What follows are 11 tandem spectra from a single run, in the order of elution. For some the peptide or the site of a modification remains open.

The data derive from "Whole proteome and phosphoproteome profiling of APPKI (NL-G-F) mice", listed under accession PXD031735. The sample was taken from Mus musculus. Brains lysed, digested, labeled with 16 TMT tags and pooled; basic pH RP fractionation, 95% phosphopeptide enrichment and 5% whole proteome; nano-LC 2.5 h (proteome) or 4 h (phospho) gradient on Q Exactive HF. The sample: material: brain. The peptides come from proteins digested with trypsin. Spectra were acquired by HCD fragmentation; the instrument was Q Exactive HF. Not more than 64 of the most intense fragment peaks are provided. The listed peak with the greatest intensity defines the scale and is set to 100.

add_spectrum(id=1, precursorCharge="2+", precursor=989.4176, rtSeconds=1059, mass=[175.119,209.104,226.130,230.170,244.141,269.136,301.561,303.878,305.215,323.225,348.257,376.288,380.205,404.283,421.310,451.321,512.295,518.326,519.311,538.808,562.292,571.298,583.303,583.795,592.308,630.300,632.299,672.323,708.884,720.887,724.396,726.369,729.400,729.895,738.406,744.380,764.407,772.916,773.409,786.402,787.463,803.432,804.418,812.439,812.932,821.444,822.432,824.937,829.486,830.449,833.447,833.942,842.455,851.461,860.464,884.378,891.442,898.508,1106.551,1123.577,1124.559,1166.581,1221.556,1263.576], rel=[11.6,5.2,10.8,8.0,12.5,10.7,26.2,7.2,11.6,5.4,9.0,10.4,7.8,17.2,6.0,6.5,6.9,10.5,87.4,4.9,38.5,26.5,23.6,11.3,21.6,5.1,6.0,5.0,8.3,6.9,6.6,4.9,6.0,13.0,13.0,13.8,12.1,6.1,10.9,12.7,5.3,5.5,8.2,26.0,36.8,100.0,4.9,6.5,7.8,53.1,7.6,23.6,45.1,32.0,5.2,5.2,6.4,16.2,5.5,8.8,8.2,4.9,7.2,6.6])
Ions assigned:
175.119 y1 +R
404.283 b1 +[TMTpro]-V
519.311 b2 +D
829.486 b5 +GPR
244.141 y2-H3PO4
884.378 y7-H3PO4
898.508 b6-H3PO4
376.288 a1
305.215 intact tag
Leading candidate: [TMTpro]-VDGPRS[Phospho]PS[Phospho]YGRS[Phospho]R - about even, 55%; alternatively [TMTpro]-VDGPRS[Phospho]PSY[Phospho]GRS[Phospho]R - less likely, 30%; alternatively [TMTpro]-VDGPRS[Phospho]PS[Phospho]Y[Phospho]GRSR - less likely, 10%
Too few site-determining ions to place the modification firmly.
Protein: Serine/arginine-rich splicing factor 1 (Srsf1, Q6PDM2); Residues: 194-206

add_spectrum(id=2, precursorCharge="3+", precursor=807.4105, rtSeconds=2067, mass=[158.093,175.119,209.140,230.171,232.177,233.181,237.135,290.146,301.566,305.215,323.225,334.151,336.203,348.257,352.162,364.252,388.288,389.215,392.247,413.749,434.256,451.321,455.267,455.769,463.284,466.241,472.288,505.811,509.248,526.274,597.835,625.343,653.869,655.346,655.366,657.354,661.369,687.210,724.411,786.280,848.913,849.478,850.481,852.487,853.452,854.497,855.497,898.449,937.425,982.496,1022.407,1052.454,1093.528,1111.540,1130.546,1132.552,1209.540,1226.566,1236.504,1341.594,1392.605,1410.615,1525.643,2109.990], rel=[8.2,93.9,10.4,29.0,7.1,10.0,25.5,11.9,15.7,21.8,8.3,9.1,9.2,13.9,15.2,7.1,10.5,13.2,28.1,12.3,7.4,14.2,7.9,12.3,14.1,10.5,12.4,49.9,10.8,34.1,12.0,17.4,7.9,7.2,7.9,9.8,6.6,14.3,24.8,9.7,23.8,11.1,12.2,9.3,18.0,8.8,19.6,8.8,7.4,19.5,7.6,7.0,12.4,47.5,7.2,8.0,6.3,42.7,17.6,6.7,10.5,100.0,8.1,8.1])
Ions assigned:
175.119 y1 +R
290.146 y2 +D
389.215 y3 +V
526.274 y4 +H
625.343 y5 +V
724.411 y6 +V
853.452 y7 +E
982.496 y8 +E
1111.540 y9 +E
1226.566 y10 +D
1341.594 y11 +D
1410.615 y12 +S[Dehydrated]
1525.643 y13 +D
392.247 b1 +[TMTpro]-S
463.284 b2 +A
505.811 b4 2+ +K[TMTpro]D
597.835 b6 2+ +S[Dehydrated]D
655.346 b7 2+ +D
848.913 b10 2+ +EEE
898.449 b11 2+ +V
158.093 y1-NH3
509.248 y4-NH3
1093.528 y9-H2O
1209.540 y10-NH3
1392.605 y12-H2O
364.252 a1
209.140 int VH-CO
237.135 int VH
336.203 int VVH
352.162 int HVD
305.215 intact tag
Leading candidate: [TMTpro]-SAK[TMTpro]DS[Dehydrated]DDEEEVVHVDR - highly likely, 90%
Formula: C89[13C]14H164N24[15N]4O38; Intensity explained: 67%; Protein: Syntaxin-1B (Stx1b, P61264); Residues: 10-25; Order not shown by the fragments: none

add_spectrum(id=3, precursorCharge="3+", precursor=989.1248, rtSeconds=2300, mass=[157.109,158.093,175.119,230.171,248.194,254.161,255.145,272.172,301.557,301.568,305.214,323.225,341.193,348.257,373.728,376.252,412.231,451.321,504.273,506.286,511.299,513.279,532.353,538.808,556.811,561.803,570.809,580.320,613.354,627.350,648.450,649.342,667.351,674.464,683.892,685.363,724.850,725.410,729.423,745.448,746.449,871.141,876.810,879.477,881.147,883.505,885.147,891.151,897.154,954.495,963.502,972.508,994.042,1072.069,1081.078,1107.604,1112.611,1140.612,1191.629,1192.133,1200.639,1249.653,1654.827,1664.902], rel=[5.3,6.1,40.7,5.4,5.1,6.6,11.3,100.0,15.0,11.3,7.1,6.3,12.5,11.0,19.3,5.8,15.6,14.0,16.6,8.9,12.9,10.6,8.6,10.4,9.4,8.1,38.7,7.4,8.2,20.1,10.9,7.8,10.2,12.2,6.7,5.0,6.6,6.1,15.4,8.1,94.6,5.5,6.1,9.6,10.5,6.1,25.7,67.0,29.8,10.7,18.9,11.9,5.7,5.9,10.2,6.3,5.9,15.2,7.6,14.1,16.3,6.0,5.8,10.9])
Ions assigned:
175.119 y1 +R
272.172 y2 +P
376.252 b1 +[TMTpro]-A
532.353 b2 +R
746.449 b4 +VD
373.728 b4 2+
883.505 b5 +H
506.286 b7 2+ +GA
1140.612 b8 +E
570.809 b8 2+
627.350 b9 2+ +I
683.892 b10 2+ +I
157.109 y1-H2O
158.093 y1-NH3
254.161 y2-H2O
255.145 y2-NH3
341.193 y3-H3PO4
412.231 y4-H3PO4
511.299 y5-H3PO4
685.363 y7-H3PO4
513.279 y10-H3PO4 2+
729.423 b4-NH3
561.803 b8-H2O 2+
725.410 b11-H3PO4 2+
348.257 a1
1112.611 a8
305.214 intact tag
Leading candidate: [TMTpro]-ARVDHGAEIIT[Phospho]QS[Phospho]PSRSSVAS[Phospho]PR - more likely than not, 75%; alternatively [TMTpro]-ARVDHGAEIIT[Phospho]QSPS[Phospho]RSSVAS[Phospho]PR - less likely, 10%; alternatively [TMTpro]-ARVDHGAEIITQS[Phospho]PS[Phospho]RSSVAS[Phospho]PR - less likely, 10%
Too few site-determining ions to place the modification firmly.
Protein: Microtubule-associated protein 2 (Map2, P20357); Residues: 1771-1793

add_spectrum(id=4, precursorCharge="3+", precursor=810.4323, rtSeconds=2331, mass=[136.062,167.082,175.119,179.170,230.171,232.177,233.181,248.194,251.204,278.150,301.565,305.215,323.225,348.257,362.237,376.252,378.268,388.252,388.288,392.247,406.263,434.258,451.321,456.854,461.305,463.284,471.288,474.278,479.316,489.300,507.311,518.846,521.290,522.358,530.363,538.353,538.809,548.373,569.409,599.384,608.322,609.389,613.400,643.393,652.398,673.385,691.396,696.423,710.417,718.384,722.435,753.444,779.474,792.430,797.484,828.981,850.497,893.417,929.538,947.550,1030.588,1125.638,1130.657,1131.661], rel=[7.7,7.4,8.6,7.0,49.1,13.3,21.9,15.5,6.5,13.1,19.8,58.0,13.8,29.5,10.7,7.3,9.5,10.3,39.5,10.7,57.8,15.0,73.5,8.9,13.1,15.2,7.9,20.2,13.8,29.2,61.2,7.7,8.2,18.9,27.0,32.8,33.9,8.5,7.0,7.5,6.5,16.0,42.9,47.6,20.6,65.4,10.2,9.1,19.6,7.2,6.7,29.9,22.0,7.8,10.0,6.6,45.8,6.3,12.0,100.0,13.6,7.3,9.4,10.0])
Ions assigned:
451.321 y1 +K[TMTpro]
538.353 y2 +S
609.389 y3 +A
696.423 y4 +S
753.444 y5 +G
850.497 y6 +P
947.550 y7 +P
474.278 y7 2+
406.263 b1 +[TMTpro]-T
507.311 b2 +T
929.538 y7-H2O
1030.588 y8-H3PO4
489.300 b2-H2O
673.385 b4-H3PO4
378.268 a1
479.316 a2
530.363 int PK[TMTpro]
305.215 intact tag
Leading candidate: [TMTpro]-TTPS[Phospho]PK[TMTpro]T[Phospho]PPGSASK[TMTpro] isolated at M+1 - almost certain, 98%
Formula: C82[13C]21H175N19[15N]6O36P2; Intensity explained: 50%; Protein: Microtubule-associated protein (Mapt, B1AQW2); Residues: 106-119; Order not shown by the fragments: P3-T7

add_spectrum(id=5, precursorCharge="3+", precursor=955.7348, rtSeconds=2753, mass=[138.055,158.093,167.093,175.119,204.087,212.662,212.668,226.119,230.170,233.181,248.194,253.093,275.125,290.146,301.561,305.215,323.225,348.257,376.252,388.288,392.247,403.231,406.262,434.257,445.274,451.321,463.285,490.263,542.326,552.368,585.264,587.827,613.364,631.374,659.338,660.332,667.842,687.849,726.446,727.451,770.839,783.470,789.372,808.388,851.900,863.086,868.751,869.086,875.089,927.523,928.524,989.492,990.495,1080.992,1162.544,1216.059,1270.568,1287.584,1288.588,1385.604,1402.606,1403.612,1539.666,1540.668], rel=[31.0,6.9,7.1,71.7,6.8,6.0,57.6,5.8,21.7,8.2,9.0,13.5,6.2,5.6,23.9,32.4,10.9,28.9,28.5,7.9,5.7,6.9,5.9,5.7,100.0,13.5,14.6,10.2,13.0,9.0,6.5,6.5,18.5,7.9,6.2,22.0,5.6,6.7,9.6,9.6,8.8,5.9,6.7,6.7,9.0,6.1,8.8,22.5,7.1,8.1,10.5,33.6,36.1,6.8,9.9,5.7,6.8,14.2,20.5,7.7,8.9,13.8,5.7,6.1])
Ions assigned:
175.119 y1 +R
290.146 y2 +D
403.231 y3 +L
490.263 y4 +S
376.252 b1 +[TMTpro]-A
158.093 y1-NH3
660.332 y6-CH4SO
789.372 y7-CH4SO
989.492 y9-CH4SO
445.274 b2-H3PO4
542.326 b3-H3PO4
613.364 b4-H3PO4
726.446 b5-H3PO4
783.470 b6-H3PO4
927.523 b8-H3PO4
348.257 a1
305.215 intact tag
727.451 b5-H3PO4 M+1
928.524 b8-H3PO4 M+1
990.495 y9-CH4SO M+1
Leading candidate: [TMTpro]-AS[Phospho]PALGSGHHDGS[Phospho]GDSLEM[Oxidation]SSLDR isolated at M+2 - more likely than not, 70%; alternatively [TMTpro]-AS[Phospho]PALGSGHHDGSGDS[Phospho]LEM[Oxidation]SSLDR isolated at M+2 - less likely, 15%; alternatively [TMTpro]-AS[Phospho]PALGSGHHDGSGDSLEM[Oxidation]S[Phospho]SLDR isolated at M+2 - less likely, 5%
Too few site-determining ions to place the modification firmly.

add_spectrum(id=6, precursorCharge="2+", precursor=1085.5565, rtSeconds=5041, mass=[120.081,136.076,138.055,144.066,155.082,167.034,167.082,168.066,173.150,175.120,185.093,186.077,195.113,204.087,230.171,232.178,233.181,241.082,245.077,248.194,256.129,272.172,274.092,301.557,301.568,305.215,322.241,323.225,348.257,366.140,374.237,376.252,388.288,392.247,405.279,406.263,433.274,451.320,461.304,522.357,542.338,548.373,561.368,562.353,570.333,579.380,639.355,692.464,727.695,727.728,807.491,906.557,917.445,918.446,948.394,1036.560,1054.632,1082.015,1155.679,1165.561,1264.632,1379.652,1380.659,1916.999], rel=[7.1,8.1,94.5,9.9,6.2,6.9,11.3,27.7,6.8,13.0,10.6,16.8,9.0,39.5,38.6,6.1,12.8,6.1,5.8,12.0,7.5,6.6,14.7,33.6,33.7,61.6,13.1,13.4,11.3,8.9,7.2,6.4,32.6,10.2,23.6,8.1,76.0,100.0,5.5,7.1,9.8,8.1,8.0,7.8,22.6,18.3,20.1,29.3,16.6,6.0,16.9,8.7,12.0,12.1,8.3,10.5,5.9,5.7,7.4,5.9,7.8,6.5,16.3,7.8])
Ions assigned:
451.320 y1 +K[TMTpro]
579.380 y2 +Q
692.464 y3 +L
807.491 y4 +D
906.557 y5 +V
433.274 b1 +[TMTpro]-Q
570.333 b2 +H
561.368 y2-H2O
562.353 y2-NH3
639.355 b3-H3PO4
917.445 b5-H3PO4
1165.561 b7-H3PO4
1264.632 b8-H3PO4
1379.652 b9-H3PO4
405.279 a1
542.338 a2
120.081 imm F
136.076 imm Y
305.215 intact tag
918.446 b5-H3PO4 M+1
1380.659 b9-H3PO4 M+1
Leading candidate: [TMTpro]-QHS[Phospho]YDTFVDLQK[TMTpro] isolated at M+1 - highly likely, 95%
Formula: C82[13C]14H148N19[15N]4O31P; Intensity explained: 43%; Protein: Glutamate receptor ionotropic, NMDA 2B (Grin2b, Q01097); Residues: 1301-1312; Order not shown by the fragments: S3-F7

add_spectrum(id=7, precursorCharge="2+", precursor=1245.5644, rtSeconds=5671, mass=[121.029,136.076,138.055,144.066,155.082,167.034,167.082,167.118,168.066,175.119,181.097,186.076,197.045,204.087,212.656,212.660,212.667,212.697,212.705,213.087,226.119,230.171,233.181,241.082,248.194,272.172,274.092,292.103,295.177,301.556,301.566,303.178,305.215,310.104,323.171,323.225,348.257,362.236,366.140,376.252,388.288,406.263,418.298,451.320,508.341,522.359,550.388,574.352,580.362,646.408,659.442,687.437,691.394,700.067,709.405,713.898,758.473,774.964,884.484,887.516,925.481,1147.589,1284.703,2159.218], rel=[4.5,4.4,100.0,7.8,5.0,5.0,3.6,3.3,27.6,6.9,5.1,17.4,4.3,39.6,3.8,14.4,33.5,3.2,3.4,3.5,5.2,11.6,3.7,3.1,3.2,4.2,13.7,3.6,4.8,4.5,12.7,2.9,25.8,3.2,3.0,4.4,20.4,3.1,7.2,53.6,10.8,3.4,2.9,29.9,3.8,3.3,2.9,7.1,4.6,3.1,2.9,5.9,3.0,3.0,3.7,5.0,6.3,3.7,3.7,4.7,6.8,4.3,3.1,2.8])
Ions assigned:
451.320 y1 +K[TMTpro]
580.362 y2 +E
709.405 y3 +E
925.481 y5 +SE
376.252 b1 +[TMTpro]-A
574.352 b3 +PT
687.437 b4 +L
758.473 b5 +A
887.516 b6 +E
691.394 y3-H2O
348.257 a1
659.442 a4
305.215 intact tag
Leading candidate: [TMTpro]-APTLAELDS[Phospho]S[Phospho]DSEEEK[TMTpro] isolated at M+1 - highly likely, 90%
Formula: C86[13C]14H165N19[15N]4O45P2; Intensity explained: 28%; Protein: Protein spire homolog 1 (Spire1, Q52KF3); Residues: 297-312; Order not shown by the fragments: P2-T3, L7-D11, S12-E13

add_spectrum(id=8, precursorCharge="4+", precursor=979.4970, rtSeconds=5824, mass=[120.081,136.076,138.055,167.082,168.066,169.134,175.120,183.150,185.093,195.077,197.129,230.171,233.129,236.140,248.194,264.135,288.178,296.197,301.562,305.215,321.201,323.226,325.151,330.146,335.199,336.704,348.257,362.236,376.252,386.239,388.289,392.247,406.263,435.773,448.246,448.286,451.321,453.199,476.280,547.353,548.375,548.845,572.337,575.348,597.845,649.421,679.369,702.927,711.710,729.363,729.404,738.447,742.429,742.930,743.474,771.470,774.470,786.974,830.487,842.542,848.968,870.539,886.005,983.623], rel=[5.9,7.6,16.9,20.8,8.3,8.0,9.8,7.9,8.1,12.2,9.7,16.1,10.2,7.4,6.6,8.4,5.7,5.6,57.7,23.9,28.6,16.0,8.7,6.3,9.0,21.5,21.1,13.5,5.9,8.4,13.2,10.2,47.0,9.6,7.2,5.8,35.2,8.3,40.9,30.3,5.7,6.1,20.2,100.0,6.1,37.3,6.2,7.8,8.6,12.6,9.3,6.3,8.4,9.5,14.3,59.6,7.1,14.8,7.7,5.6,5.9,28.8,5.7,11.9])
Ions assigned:
451.321 y1 +K[TMTpro]
649.421 y3 +PT
362.236 b1 +[TMTpro]-G
476.280 b2 +N
575.348 b3 +V
771.470 b5 +PV
870.539 b6 +V
983.623 b7 +L
448.286 a2
547.353 a3
743.474 a5
842.542 a6
296.197 int VPV
136.076 imm Y
305.215 intact tag
Leading candidate: [TMTpro]-GNVPVVLNNPYSENEQS[Phospho]PASGK[TMTpro]QS[Phospho]PTK[TMTpro] isolated at M+1 - about even, 45%; alternatively [TMTpro]-GNVPVVLNNPYSENEQSPAS[Phospho]GK[TMTpro]QS[Phospho]PTK[TMTpro] isolated at M+1 - less likely, 15%; alternatively [TMTpro]-GNVPVVLNNPYS[Phospho]ENEQSPASGK[TMTpro]QS[Phospho]PTK[TMTpro] isolated at M+1 - less likely, 10%; alternatively [TMTpro]-GNVPVVLNNPY[Phospho]SENEQSPASGK[TMTpro]QS[Phospho]PTK[TMTpro] isolated at M+1 - less likely, 5%
Too few site-determining ions to place the modification firmly.

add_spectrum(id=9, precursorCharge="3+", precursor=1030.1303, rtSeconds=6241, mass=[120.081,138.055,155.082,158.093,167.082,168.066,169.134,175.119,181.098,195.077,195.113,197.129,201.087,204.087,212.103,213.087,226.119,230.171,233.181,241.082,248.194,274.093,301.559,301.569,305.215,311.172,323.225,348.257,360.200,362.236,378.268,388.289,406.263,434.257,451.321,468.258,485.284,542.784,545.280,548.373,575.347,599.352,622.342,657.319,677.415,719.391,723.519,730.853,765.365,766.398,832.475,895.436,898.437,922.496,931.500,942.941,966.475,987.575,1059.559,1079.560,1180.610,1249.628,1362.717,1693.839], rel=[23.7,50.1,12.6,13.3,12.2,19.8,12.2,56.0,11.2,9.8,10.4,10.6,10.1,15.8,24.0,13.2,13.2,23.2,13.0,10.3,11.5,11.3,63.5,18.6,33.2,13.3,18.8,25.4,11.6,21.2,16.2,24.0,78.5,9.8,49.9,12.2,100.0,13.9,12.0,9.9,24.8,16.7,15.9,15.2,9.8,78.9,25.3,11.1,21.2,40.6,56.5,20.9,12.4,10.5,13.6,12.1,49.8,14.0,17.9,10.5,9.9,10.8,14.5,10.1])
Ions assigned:
175.119 y1 +R
485.284 y4 +PNV
622.342 y5 +H
766.398 y7 +GS
895.436 y8 +E
966.475 y9 +A
1079.560 y10 +I
1180.610 y11 +T
406.263 b1 +[TMTpro]-T
719.391 b4 +PSE
832.475 b5 +L
542.784 b7 2+ +HN[Deamidated]
657.319 b9 2+ +DN
730.853 b10 2+ +F
158.093 y1-NH3
468.258 y4-NH3
1249.628 y12-H3PO4
1362.717 y13-H3PO4
765.365 b11-H3PO4 2+
378.268 a1
201.087 int AE
212.103 int PN
311.172 int PNV
120.081 imm F
305.215 intact tag
Leading candidate: [TMTpro]-TPSELHN[Deamidated]DNFS[Phospho]LS[Phospho]TIAEGSHPNVR isolated at M+1 - highly likely, 85%
Formula: C119[13C]7H198N34[15N]2O50P2; Intensity explained: 52%; Protein: Chondroitin sulfate proteoglycan 5 (Cspg5, Q71M36); Residues: 465-488; Order not shown by the fragments: P2-E4, H6-N7, D8-N9, S11-S13, G18-S19, P21-V23

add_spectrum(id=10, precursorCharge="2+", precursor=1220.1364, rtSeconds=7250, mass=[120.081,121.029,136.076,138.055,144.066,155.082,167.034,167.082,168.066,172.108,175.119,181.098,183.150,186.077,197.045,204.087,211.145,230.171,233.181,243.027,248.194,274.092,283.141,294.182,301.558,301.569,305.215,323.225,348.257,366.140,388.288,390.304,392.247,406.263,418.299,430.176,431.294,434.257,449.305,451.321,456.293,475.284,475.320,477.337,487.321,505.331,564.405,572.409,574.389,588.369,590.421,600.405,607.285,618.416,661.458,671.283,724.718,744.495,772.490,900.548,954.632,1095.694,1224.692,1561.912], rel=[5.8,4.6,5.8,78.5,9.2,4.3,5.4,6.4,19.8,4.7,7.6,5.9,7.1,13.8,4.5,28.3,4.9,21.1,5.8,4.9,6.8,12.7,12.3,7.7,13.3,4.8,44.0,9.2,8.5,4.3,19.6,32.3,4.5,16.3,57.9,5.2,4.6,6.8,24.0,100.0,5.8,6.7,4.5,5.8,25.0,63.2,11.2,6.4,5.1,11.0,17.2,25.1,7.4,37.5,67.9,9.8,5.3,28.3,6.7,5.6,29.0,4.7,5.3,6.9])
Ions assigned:
451.321 y1 +K[TMTpro]
564.405 y2 +L
661.458 y3 +P
418.299 b1 +[TMTpro]-I
505.331 b2 +S
618.416 b3 +L
772.490 b5 +PG
900.548 b6 +Q
744.495 y4-H3PO4
954.632 y6-H3PO4
487.321 b2-H2O
600.405 b3-H2O
390.304 a1
477.337 a2
590.421 a3
155.082 int PG
183.150 int LP-CO
211.145 int LP
283.141 int PGQ
430.176 int PGQM[Oxidation]
305.215 intact tag
Leading candidate: [TMTpro]-ISLPGQM[Oxidation]TGT[Phospho]PIT[Phospho]PLK[TMTpro] isolated at M+1 - about even, 60%; alternatively [TMTpro]-ISLPGQM[Oxidation]T[Phospho]GTPIT[Phospho]PLK[TMTpro] isolated at M+1 - less likely, 25%
Too few site-determining ions to place the modification firmly.
Protein: Golgi reassembly-stacking protein 2 (Gorasp2, Q99JX3); Residues: 213-228

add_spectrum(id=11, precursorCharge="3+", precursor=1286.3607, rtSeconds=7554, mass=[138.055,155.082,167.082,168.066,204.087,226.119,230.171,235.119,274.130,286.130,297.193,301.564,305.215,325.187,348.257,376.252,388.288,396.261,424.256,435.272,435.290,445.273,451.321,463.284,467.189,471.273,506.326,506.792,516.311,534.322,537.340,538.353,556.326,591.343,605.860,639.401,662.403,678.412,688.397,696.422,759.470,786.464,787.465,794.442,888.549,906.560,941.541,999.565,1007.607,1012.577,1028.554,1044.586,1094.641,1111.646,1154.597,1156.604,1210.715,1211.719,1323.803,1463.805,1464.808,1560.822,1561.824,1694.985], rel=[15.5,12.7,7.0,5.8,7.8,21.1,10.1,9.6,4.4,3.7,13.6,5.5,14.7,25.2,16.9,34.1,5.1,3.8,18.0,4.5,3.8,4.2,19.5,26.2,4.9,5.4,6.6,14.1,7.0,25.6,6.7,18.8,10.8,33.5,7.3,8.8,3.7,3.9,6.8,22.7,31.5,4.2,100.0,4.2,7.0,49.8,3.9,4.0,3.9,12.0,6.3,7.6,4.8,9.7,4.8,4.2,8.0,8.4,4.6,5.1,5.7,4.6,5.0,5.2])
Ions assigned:
451.321 y1 +K[TMTpro]
538.353 y2 +S
639.401 y3 +T
696.422 y4 +G
906.560 y6 +PL
1007.607 y7 +T
1094.641 y8 +S
1463.805 y12
376.252 b1 +[TMTpro]-A
463.284 b2 +S
534.322 b3 +A
591.343 b4 +G
688.397 b5 +P
787.465 b6 +V
941.541 b8 +PG
1012.577 b9 +A
1111.646 b10 +V
1210.715 b11 +V
1323.803 b12 +I
678.412 y4-H2O
888.549 y6-H2O
445.273 b2-H2O
516.311 b3-H2O
348.257 a1
435.290 a2
506.326 a3
759.470 a6
155.082 int GP
226.119 int AGP
235.119 int HP
325.187 int AGPV
424.256 int PGAVV
537.340 int PGAVVI
305.215 intact tag
1211.719 b11 M+1
1464.808 y12 M+1
Leading candidate: [TMTpro]-ASAGPVPGAVVIAEGLHPSLPS[Phospho]PTGNSTPLGTSK[TMTpro] isolated at M+2 - more likely than not, 80%; alternatively [TMTpro]-ASAGPVPGAVVIAEGLHPS[Phospho]LPSPTGNSTPLGTSK[TMTpro] isolated at M+2 - less likely, 15%
Too few site-determining ions to place the modification firmly.
Protein: TBC1 domain family member 10B (Tbc1d10b, Q8BHL3); Residues: 672-705